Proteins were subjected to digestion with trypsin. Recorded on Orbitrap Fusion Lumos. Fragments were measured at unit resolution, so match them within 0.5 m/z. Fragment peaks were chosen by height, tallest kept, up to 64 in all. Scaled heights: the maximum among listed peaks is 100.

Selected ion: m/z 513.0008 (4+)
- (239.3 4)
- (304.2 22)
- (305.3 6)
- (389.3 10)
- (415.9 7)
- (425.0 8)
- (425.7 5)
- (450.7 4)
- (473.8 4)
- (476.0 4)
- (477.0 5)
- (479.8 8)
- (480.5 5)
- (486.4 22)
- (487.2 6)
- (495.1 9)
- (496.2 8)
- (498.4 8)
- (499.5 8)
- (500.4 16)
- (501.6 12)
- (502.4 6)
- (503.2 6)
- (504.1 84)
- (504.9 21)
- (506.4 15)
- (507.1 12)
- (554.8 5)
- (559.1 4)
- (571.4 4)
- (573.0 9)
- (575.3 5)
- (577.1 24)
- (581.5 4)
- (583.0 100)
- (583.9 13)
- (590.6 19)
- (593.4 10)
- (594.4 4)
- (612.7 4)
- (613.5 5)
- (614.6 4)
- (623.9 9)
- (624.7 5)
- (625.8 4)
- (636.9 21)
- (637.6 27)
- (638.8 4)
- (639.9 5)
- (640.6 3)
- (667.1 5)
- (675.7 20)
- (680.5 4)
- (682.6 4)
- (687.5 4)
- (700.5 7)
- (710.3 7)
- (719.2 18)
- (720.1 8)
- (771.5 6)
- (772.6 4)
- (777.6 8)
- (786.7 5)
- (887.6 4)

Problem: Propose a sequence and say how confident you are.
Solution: RVDELSAVHHQPSSSDER, 0.99

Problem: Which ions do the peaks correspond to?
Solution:
- 583.0: b16^3
- 504.1: b9^2
- 304.2: y2
- 636.9: b11^2
- 675.7: y12^2
- 590.6: y10^2
- 719.2: y13^2
- 500.4: b4
- 506.4: y4
- 389.3: y7^2
- 593.4: y5
- 573.0: b10^2
- 777.6: y7
- 700.5: b6
- 771.5: b7
- 613.5: b5
- 680.5: y6
- 239.3: b2-NH3
- 594.4: y5+i

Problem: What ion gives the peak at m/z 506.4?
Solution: Peak at m/z 506.4, assigned y4: the last 4 residues (SDER), charge 1+.

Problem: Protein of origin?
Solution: Metallo-beta-lactamase domain-containing protein (SELMODRAFT_228018, D8RIV5), residues 77 to 94 (shared; other genes: 1).

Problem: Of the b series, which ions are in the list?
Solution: b4, b5, b6, b7, b9, b10, b11 and b16.